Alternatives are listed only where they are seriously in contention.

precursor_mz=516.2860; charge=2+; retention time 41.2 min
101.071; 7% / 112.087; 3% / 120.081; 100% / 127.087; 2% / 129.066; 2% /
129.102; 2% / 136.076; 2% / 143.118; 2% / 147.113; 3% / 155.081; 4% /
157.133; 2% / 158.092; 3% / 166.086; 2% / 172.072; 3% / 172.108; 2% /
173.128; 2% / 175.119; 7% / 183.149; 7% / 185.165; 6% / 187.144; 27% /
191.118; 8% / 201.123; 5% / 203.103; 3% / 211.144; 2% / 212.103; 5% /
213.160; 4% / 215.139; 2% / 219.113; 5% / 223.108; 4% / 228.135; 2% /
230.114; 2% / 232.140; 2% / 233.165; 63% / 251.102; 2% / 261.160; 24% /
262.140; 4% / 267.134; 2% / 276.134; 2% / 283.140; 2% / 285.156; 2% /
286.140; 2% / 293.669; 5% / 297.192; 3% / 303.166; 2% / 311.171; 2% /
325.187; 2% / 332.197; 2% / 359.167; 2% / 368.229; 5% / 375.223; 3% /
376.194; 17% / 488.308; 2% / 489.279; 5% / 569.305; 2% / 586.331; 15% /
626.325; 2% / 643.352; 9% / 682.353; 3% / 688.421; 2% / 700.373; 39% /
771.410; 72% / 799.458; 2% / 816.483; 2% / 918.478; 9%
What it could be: {"LFAGGPIGSGR": "near certain"}
Modifications: none
Chemical formula: C46H74N14O13
Intensity explained: 79%
Cleavages seen: 9 of 10
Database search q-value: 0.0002
From protein: Cell division inhibitor (SEA0049, Q8GIS3)
Residues: 183-193
Taxon: Synechococcus elongatus
Precursor neutral mass: 1030.557 Da
Order taken from the database: G8-S9
Identified fragments: {"immonium F": 120.08, "y9": 771.41, "a2": 233.17, "y8": 700.37, "b2": 261.16, "y4": 376.19, "y6": 586.33, "y7": 643.35, "y10": 918.48, "FA-CO internal": 191.12, "AG-CO internal": 101.07, "PI-CO internal": 183.15, "y1": 175.12, "y6^2": 293.67, "y5": 489.28, "GGP internal": 212.10, "FA internal": 219.11, "GP internal": 155.08, "y1-NH3": 158.09, "immonium R-NH3": 112.09, "y4-NH3": 359.17, "y6-NH3^2": 285.16, "AG internal": 129.07, "y6-NH3": 569.31, "y2": 232.14, "PI internal": 211.14, "FAG internal": 276.13, "GGPI internal": 325.19, "AGGP internal": 283.14, "b3": 332.20, "y7-NH3": 626.33, "GP-CO internal": 127.09}

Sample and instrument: Material from Synechococcus elongatus PCC 7942 = FACHB-805 was analysed. Sample details: strain: PCC 7942; material: isolated thylakoid membranes; genotype: wild type; medium: BG11; treatment: growth light (40 µmol photons m-2 s-1); time: 14 days. The protease used was trypsin. The mass spectrometer used for acquisition was Q Exactive.